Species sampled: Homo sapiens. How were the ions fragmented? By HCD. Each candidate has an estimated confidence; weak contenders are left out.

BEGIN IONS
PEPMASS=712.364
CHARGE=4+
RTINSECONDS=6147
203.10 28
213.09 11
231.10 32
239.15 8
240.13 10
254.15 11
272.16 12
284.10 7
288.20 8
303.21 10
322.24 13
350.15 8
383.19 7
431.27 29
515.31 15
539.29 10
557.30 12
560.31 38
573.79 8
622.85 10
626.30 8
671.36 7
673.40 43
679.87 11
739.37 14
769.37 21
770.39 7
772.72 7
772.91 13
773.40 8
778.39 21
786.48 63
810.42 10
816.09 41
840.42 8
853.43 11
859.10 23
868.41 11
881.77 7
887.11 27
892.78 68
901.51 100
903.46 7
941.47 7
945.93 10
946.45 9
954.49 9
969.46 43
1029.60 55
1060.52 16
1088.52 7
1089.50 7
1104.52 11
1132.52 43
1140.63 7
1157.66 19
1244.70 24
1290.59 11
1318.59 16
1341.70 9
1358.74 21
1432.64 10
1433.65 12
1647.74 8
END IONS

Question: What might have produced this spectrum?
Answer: AVTELGRPDAEYWNSQKDLLEQKR
How sure: high
Other candidates: none in contention

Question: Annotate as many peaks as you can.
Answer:
303.21 y2
431.27 y3
560.31 y4
673.40 y5
786.48 y6
901.51 y7
1029.60 y8
515.31 y8 2+
1157.66 y9
1244.70 y10
622.85 y10 2+
1358.74 y11
679.87 y11 2+
772.91 y12 2+
954.49 y15 2+
1060.52 y17 2+
778.39 y19 3+
816.09 y20 3+
859.10 y21 3+
892.78 y22 3+
272.16 b3
1140.63 y9-NH3
1341.70 y11-NH3
671.36 y11-NH3 2+
254.15 b3-H2O
383.19 b4-H2O
203.10 TE-CO internal
213.09 PD internal
231.10 TE internal
350.15 YW internal

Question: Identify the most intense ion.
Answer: m/z 901.51, ion y7, the last 7 residues (DLLEQKR), charge 1+.